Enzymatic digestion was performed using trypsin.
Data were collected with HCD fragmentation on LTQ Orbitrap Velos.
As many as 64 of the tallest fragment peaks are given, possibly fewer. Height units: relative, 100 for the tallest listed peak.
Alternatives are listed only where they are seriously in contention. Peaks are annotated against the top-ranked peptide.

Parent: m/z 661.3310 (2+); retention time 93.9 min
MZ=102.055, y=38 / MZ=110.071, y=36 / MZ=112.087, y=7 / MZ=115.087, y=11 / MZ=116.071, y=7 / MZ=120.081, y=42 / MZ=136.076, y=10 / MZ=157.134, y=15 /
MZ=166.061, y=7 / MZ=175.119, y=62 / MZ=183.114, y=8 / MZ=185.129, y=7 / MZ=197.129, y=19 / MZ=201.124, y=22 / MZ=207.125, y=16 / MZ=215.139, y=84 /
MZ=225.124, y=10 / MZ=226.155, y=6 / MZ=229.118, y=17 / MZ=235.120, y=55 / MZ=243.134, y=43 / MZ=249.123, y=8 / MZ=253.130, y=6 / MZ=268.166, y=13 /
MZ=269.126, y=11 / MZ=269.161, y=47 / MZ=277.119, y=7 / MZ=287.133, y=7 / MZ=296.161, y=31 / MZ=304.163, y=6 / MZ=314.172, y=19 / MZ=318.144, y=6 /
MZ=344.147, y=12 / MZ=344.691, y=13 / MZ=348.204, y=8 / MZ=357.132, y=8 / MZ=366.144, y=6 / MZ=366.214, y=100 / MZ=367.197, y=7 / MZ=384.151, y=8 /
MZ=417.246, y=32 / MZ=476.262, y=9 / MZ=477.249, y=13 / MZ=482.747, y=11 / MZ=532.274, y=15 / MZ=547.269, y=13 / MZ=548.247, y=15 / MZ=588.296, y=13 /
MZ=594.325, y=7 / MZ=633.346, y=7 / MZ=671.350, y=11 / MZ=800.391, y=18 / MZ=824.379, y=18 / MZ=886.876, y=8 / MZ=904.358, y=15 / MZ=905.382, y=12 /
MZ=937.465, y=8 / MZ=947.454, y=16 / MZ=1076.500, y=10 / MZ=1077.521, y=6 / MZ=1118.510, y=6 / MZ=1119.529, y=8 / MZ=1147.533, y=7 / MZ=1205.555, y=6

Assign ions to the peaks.
| m/z | ion |
|---|---|
| 269.161 | y2 +HL |
| 366.214 | y3 +P |
| 594.325 | y5 +VE |
| 824.379 | y7 +DD |
| 937.465 | y8 +I |
| 243.134 | b2 +EL |
| 314.172 | b3 +A |
| 348.204 | y3-H2O |
| 477.249 | y4-H2O |
| 225.124 | b2-H2O |
| 296.161 | b3-H2O |
| 367.197 | b4-H2O |
| 102.055 | a1 |
| 215.139 | a2 |
| 157.134 | internal-LA-CO |
| 185.129 | internal-LA |
| 201.124 | internal-ID-CO |
| 207.125 | internal-PH-CO |
| 229.118 | internal-ID |
| 235.120 | internal-PH |
| 344.147 | internal-IDD |
| 110.071 | H immonium |

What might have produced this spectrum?
#1 ELAAIDDVEPHL	0.90

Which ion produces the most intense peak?
The ion at m/z 366.214 is y3, corresponding to the last 3 residues (PHL), charge 1+.